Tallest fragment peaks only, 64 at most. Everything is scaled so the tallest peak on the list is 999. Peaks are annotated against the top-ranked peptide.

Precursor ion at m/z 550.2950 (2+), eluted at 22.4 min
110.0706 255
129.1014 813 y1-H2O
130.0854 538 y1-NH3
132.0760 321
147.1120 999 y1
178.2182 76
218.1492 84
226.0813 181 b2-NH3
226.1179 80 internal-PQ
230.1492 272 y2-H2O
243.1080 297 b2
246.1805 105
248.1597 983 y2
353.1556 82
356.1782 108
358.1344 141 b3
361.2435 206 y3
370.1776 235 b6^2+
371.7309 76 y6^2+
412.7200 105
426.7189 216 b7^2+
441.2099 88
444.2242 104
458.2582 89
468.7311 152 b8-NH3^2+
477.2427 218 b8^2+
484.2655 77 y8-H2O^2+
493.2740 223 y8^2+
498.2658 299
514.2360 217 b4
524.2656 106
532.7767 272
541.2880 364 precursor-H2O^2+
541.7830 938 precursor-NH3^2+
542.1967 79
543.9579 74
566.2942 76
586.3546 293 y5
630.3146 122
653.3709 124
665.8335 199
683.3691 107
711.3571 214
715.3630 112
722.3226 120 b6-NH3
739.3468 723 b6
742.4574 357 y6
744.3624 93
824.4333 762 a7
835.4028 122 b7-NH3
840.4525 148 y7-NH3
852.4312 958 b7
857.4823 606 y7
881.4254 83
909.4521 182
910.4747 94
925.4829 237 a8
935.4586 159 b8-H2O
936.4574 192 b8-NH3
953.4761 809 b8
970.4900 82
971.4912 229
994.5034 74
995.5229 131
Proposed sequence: NQDRPQLTK, probability 99%
Modifications: none; Molecular formula: C45H78N16O16; Calculated monoisotopic mass: 1098.5782 Da; Error: -2.5 ppm; Cleavages seen: 7 of 8; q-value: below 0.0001

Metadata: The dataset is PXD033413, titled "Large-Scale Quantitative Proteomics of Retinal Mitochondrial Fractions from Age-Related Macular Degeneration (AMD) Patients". The sample was taken from Homo sapiens. Sample conditions: material: retinal pigment epithelium, organelle-enriched fraction; clinical group: early AMD (Minnesota Grading System stage 2). Digestion protease: trypsin. MS/MS acquired on Orbitrap Fusion Lumos.